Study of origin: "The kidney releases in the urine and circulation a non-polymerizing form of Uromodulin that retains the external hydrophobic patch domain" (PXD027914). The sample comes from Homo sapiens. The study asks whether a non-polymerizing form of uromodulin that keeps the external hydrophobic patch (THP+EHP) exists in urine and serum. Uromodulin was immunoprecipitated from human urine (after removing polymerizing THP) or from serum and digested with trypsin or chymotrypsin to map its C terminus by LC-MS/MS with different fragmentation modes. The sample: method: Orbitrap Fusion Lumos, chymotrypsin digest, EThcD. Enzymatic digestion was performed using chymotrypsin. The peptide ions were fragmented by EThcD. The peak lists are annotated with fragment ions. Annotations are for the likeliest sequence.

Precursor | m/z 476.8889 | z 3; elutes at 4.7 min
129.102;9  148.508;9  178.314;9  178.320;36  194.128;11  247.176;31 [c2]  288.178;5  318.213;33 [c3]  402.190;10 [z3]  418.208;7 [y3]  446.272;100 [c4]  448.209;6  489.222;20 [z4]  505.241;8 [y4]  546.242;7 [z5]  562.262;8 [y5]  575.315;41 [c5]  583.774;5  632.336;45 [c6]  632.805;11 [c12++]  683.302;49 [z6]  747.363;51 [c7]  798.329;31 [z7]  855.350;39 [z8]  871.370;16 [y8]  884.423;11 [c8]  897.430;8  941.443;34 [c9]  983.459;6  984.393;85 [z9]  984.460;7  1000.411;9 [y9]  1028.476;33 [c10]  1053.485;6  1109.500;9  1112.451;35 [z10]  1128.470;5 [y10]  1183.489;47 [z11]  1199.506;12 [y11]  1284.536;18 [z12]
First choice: KTAQEGDHGSHVY (confidence 0.99)
PTMs: none
Molecular formula: C60H89N19O22
Calculated monoisotopic mass: 1427.6430 Da
Precursor mass error: +1.3 ppm
Share of listed intensity explained: 86%
Backbone bonds with an ion: 11 of 12
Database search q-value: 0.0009
Protein match: Alpha-2-macroglobulin (A2M, P01023)
Position in protein: 1133-1145
Organism: Homo sapiens